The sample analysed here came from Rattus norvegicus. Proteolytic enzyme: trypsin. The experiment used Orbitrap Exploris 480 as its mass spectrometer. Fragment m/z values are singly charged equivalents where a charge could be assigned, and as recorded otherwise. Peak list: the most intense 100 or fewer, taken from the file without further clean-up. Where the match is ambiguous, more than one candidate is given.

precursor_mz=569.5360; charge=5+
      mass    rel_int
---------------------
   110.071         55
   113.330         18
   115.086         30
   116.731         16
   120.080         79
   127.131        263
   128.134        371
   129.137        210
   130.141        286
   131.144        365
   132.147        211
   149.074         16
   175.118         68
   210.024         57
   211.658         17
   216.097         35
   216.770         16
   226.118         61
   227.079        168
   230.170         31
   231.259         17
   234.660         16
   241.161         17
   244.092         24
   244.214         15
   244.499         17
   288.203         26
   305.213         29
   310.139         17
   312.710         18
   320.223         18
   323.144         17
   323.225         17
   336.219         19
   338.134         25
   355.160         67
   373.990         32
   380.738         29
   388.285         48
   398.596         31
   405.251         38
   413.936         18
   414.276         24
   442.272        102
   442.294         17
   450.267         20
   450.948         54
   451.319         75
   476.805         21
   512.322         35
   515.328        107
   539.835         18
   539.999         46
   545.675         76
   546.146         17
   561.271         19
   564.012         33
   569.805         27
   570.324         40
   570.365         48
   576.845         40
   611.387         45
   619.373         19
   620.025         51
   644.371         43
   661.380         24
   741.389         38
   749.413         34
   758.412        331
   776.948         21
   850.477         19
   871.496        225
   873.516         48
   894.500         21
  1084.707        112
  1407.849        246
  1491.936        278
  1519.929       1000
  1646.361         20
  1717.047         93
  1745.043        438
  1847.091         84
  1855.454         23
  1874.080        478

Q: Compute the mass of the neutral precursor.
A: 2842.644 Da, where the mass equals 5 times (m/z − 1.00728).

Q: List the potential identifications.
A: (+304.21)-HPIK(+304.21)HQGLPQEVLNENLLR (near certain, 99%)

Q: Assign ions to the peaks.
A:
- 110.071: imm(H)
- 127.131: reporter
- 128.134: reporter
- 129.137: reporter
- 130.141: reporter
- 131.144: reporter
- 132.147: reporter
- 175.118: y1
- 216.097: int NE-CO
- 226.118: int PQ
- 244.092: int NE
- 288.203: y2
- 305.213: intact tag
- 323.144: int HQG
- 355.160: int PQE
- 414.276: a1
- 442.272: b1
- 515.328: y4
- 570.365: int K(+304.21)H
- 611.387: b5++
- 644.371: y5
- 741.389: y6-NH3
- 758.412: y6
- 871.496: y7
- 1084.707: b4
- 1491.936: a8
- 1519.929: b8
- 1717.047: a10
- 1745.043: b10
- 1874.080: b11